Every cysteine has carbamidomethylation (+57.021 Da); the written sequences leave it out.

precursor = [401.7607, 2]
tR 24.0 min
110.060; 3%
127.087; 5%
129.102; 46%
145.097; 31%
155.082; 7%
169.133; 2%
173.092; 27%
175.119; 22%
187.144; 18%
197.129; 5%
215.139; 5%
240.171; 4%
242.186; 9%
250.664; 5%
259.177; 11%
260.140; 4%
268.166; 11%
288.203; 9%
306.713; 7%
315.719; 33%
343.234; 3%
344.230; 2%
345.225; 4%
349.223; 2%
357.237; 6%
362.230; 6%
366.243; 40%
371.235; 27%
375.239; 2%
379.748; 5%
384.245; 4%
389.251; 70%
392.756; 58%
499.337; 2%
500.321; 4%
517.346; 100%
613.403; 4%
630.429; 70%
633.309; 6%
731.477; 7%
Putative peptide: ATLKTIR
Probability: 99%
PTMs: none | Elemental formula: C35H67N11O10 | Monoisotopic mass: 801.5072 Da | Error: -0.5 ppm | Cleavages seen: 6 of 6 | Protein's organism: Homo sapiens | Measured neutral mass: 801.507 Da | Order not fixed by the main ion series: none
Matched peaks:
110.060; 3% ?
127.087; 5% ?
129.102; 46% ?
145.097; 31% a2
155.082; 7% b2-H2O
169.133; 2% ?
173.092; 27% b2
175.119; 22% y1
187.144; 18% int. TL-CO
197.129; 5% int. TL-H2O
215.139; 5% int. TL
240.171; 4% ?
242.186; 9% int. LK
250.664; 5% y4-NH3++
259.177; 11% y4++
260.140; 4% ?
268.166; 11% b3-H2O
288.203; 9% y2
306.713; 7% y5-H2O++
315.719; 33% y5++
343.234; 3% int. TLK
344.230; 2% ?
345.225; 4% ?
349.223; 2% ?
357.237; 6% y6-H2O++
362.230; 6% ?
366.243; 40% y6++
371.235; 27% ?
375.239; 2% ?
379.748; 5% ?
384.245; 4% ?
389.251; 70% y3
392.756; 58% p-H2O++
499.337; 2% y4-H2O
500.321; 4% y4-NH3
517.346; 100% y4
613.403; 4% y5-NH3
630.429; 70% y5
633.309; 6% ?
731.477; 7% y6

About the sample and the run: The sample analysed here came from Homo sapiens. Protein cleavage by trypsin. Acquired with HCD fragmentation.